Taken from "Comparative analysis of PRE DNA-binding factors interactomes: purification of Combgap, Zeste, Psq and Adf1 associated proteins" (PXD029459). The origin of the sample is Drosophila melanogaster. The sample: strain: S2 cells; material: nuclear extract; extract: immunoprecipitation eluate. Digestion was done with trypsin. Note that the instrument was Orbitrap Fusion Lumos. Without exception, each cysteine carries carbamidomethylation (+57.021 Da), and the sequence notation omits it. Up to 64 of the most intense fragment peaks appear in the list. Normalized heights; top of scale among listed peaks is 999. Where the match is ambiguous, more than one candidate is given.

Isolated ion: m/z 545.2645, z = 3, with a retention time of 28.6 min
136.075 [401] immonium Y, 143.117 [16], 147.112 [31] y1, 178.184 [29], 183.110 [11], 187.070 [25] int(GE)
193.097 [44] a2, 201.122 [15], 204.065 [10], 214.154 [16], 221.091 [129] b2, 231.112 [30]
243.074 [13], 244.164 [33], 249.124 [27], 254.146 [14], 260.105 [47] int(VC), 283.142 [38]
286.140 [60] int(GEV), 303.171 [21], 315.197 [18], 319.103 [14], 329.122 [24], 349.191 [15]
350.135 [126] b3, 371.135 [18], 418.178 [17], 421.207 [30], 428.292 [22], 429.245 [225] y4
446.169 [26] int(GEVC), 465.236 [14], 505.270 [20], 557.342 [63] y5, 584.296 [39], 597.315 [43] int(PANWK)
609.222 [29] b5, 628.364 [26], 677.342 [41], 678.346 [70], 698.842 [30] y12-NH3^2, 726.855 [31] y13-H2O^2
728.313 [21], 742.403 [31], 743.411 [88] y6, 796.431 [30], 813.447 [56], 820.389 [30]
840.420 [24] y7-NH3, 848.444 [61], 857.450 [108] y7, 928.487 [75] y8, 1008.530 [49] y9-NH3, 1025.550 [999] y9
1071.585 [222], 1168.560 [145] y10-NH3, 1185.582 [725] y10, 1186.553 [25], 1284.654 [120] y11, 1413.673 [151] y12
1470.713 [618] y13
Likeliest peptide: YGEVCPANWKPGQK
Certainty: 99%
Monoisotopic mass: 1632.7719 Da
Matched intensity: 80%
Bonds covered: 11 of 13
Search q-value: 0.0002
Residues the ladder does not order: P11-Q13